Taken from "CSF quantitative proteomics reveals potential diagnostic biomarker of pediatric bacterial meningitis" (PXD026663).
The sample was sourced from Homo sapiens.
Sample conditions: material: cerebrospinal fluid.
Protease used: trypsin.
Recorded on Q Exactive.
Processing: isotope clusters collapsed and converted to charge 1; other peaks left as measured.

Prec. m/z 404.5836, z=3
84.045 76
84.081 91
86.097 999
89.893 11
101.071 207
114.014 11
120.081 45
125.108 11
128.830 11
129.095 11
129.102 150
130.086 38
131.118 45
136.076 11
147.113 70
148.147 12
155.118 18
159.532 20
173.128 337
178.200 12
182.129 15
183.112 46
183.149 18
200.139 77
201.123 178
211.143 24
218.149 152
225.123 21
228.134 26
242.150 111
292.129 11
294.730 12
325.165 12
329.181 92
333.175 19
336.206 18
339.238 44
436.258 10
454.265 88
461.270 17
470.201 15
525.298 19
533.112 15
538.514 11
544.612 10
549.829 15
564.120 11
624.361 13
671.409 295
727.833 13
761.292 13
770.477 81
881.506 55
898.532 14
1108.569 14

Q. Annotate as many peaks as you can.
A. 84.045 = imm Q-NH3; 84.081 = imm K-NH3; 86.097 = imm L/I; 101.071 = imm Q; 129.102 = y1-H2O; 130.086 = y1-NH3; 147.113 = y1; 173.128 = a2; 183.112 = b2-H2O; 183.149 = internal PL-CO; 200.139 = y2-H2O; 201.123 = b2; 211.143 = internal PL; 218.149 = y2; 228.134 = internal QV; 242.150 = internal LQ; 329.181 = internal SLQ; 333.175 = y3; 336.206 = y6++; 339.238 = internal PLK; 454.265 = internal PLKD; 461.270 = y4; 525.298 = internal PLKDA; 549.829 = y10++; 671.409 = y6; 770.477 = y7; 881.506 = y8-NH3; 898.532 = y8

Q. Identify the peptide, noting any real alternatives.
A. LSLQVPLKDAK, probability 0.99

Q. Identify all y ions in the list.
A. y1, y2, y3, y4, y6, y7, y8 and y10.

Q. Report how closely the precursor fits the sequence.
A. We calculate m/z 404.5835, so the error is +0.4 ppm.